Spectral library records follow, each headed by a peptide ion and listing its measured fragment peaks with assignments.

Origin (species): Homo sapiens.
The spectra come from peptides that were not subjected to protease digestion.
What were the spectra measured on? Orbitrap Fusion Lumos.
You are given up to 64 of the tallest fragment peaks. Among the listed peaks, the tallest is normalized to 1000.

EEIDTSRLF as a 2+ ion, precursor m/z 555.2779
738.376 -- 1000 y_6; 892.501 -- 619; 851.461 -- 562 y_7; 736.411 -- 553; 623.350 -- 426 y_5; 259.092 -- 253 b_2;
522.302 -- 222 y_4; 231.097 -- 206 a_2; 217.082 -- 201; 189.086 -- 200 internal-TS; 294.180 -- 186; 274.103 -- 180;
129.102 -- 168; 241.081 -- 152 b_2-H2O; 201.086 -- 140; 166.086 -- 127 y_1; 720.367 -- 126 y_6-H2O; 1029.341 -- 112;
120.081 -- 109 imm(F); 795.413 -- 100; 173.092 -- 97; 684.286 -- 90; 229.118 -- 89 internal-ID; 835.481 -- 73;
524.260 -- 69; 850.470 -- 65; 407.264 -- 62; 213.086 -- 61; 1073.513 -- 60; 272.123 -- 60;
345.176 -- 57; 435.270 -- 50 y_3; 171.076 -- 48 internal-TS-H2O; 326.170 -- 47; 201.123 -- 46 internal-ID-CO; 354.164 -- 46 b_3-H2O;
813.372 -- 46 b_7-H2O; 354.114 -- 45; 745.333 -- 43; 634.392 -- 41; 242.186 -- 41; 285.132 -- 40;
908.498 -- 39; 102.055 -- 38 a_1; 831.385 -- 37 b_7; 417.227 -- 37 y_7-H2O++; 667.269 -- 37; 154.049 -- 36;
926.459 -- 36 b_8-H2O; 520.346 -- 34; 117.057 -- 33; 195.075 -- 32; 426.234 -- 32 y_7++; 259.122 -- 31;
944.469 -- 31 b_8; 680.372 -- 31; 433.180 -- 29; 1108.821 -- 29; 455.789 -- 29; 126.054 -- 29;
724.301 -- 28; 188.069 -- 28; 876.492 -- 27; 182.080 -- 27
Probability: 0.99

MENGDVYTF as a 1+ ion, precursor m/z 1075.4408
287.098 -- 1000 internal-NGD; 547.180 -- 753 b_5; 261.090 -- 734 b_2; 172.071 -- 538; 399.114 -- 478; 398.129 -- 471;
530.154 -- 418 b_5-NH3; 484.149 -- 378; 233.095 -- 362 a_2; 386.166 -- 342 internal-NGDV; 136.076 -- 330 imm(Y); 416.140 -- 317 internal-ENGD;
369.139 -- 299; 601.227 -- 268; 498.183 -- 256; 512.143 -- 244; 265.117 -- 243; 470.189 -- 230;
381.102 -- 229; 267.133 -- 225 y_2; 272.123 -- 223 internal-GDV; 665.222 -- 212; 529.170 -- 204 b_5-H2O; 432.154 -- 195 b_4;
104.053 -- 194 imm(M); 315.136 -- 192; 452.177 -- 192; 454.155 -- 187; 375.132 -- 183 b_3; 335.098 -- 175;
412.185 -- 174 y_3-H2O; 501.175 -- 167; 629.221 -- 165 b_6-NH3; 235.143 -- 161; 618.251 -- 154 a_6; 263.138 -- 150;
469.203 -- 147; 283.102 -- 141; 226.082 -- 135; 341.144 -- 133; 358.171 -- 125; 237.123 -- 121;
497.199 -- 121; 553.225 -- 120; 480.171 -- 116; 486.199 -- 115; 270.072 -- 106; 437.129 -- 106;
244.092 -- 106; 418.136 -- 104; 309.118 -- 103; 646.250 -- 103 b_6; 515.210 -- 103; 504.209 -- 99;
405.140 -- 95; 371.119 -- 95; 353.109 -- 94; 188.073 -- 94; 364.186 -- 94 internal-VYT; 226.118 -- 93;
158.099 -- 93; 429.180 -- 92; 287.142 -- 92; 379.131 -- 91
Probability: 0.99

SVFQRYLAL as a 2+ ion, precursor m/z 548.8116
910.513 -- 1000 y_7; 894.482 -- 382 b_7; 159.113 -- 371 a_2; 965.517 -- 254 b_8; 866.489 -- 250 a_7; 779.417 -- 173;
763.447 -- 172 y_6; 203.139 -- 166 y_2; 781.397 -- 153 b_6; 132.102 -- 130 y_1; 187.107 -- 126 b_2; 708.383 -- 110;
120.081 -- 106 imm(F); 753.399 -- 88 a_6; 937.522 -- 88 a_8; 1096.721 -- 85; 635.386 -- 75 y_5; 680.390 -- 67;
618.333 -- 65 b_5; 1018.459 -- 62; 751.425 -- 61; 136.076 -- 50 imm(Y); 129.102 -- 46; 1096.364 -- 33;
947.510 -- 24 b_8-H2O; 157.133 -- 24; 185.128 -- 23 y_2-H2O; 595.298 -- 23 internal-FQRY; 809.389 -- 21; 182.081 -- 21;
746.420 -- 19 y_6-NH3; 249.159 -- 19 internal-YL-CO; 1337.948 -- 17; 166.086 -- 17; 612.328 -- 16; 689.373 -- 15;
632.352 -- 15; 276.134 -- 15 internal-FQ; 217.082 -- 14; 277.155 -- 14 internal-YL; 165.055 -- 13; 567.302 -- 13;
412.723 -- 12; 894.379 -- 12; 877.462 -- 12 b_7-NH3; 432.235 -- 11 internal-FQR; 982.448 -- 11; 469.203 -- 11;
231.097 -- 11; 764.375 -- 10 b_6-NH3
Probability: 0.99